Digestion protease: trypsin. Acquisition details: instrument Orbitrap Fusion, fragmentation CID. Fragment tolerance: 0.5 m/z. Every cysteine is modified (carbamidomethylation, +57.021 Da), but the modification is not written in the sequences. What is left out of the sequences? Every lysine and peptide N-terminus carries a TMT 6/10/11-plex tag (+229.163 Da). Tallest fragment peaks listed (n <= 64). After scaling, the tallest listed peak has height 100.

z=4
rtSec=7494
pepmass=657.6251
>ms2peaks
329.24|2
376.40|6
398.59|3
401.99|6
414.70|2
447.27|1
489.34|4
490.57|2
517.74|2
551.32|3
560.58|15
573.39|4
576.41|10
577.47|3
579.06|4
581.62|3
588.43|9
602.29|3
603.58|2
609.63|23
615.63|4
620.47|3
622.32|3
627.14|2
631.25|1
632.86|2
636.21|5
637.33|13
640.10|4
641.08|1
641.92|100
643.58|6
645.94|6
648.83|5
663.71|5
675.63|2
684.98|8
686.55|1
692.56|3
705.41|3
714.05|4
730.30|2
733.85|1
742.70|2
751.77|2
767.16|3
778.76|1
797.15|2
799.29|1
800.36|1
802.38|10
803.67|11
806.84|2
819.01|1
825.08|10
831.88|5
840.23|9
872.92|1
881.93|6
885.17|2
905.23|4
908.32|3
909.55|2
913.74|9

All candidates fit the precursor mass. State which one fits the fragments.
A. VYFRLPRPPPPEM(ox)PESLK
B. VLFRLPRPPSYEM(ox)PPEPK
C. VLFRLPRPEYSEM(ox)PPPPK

Result: A, VYFRLPRPPPPEM(ox)PESLK.

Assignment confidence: 99%
Ion assignments: 641.92 b14^3+ | 609.63 b13^3+ | 560.58 b12^3+ | 637.33 y9^2+ | 802.38 y5 | 576.41 y3 | 840.23 b12^2+ | 588.43 y8^2+ | 913.74 b13^2+ | 376.40 y1 | 489.34 y2 | 577.47 y3 M+1 | 705.41 y4